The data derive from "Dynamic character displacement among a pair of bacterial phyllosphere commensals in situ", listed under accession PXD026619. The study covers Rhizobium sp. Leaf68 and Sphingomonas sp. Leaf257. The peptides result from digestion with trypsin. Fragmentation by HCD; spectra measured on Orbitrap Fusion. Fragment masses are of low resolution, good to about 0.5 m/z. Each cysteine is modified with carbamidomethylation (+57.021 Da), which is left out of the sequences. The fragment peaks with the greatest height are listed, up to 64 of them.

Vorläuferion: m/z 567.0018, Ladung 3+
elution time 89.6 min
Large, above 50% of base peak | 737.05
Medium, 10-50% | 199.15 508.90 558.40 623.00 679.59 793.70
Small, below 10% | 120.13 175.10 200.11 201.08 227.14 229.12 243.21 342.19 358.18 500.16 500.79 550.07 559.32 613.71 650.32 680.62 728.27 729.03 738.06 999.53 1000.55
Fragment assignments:
737.05 y12²⁺
679.59 y11²⁺
558.40 y9²⁺
199.15 a2
623.00 y10²⁺
793.70 y13²⁺
508.90 y8²⁺
342.19 b3
227.14 b2
999.53 y8-NH3
175.10 y1
1000.55 y8-NH3 iso1
650.32 y5
Ranking:
  LLDLEVPLRAQYLR [near certain]
Mods: none
Elemental formula: C78H131N21O21
Precursor mass error: +0.4 ppm
Backbone bonds with an ion: 8 of 13
Protein: NADH-quinone oxidoreductase subunit D (nuoD, A0ABU5LNN9)
Precursor neutral mass: 1697.984 Da